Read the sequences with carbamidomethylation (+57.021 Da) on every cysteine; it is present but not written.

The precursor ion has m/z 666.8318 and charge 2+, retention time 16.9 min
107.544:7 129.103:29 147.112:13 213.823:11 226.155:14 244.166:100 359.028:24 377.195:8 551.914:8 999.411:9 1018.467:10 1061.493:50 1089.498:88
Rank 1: GYRPAEAESGAPK
Match probability: 0.90
Modified residues: none
Precursor error: +1.6 ppm
Intensity explained: 71%
Backbone bonds with an ion: 4 of 12
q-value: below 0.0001
Stretches of unproven order: G1-R3, P4-G10
What each peak is:
147.112: y(1)
244.166: y(2)
377.195: b(3)
1018.467: b(10)
1089.498: b(11)
129.103: y(1)-H2O
226.155: y(2)-H2O

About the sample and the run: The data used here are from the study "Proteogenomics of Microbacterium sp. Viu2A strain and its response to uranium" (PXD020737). The sample was obtained from Microbacterium sp. Conditions of this sample: strain: Viu2A. The digesting enzyme was trypsin. Mass spectrometer: Q Exactive HF.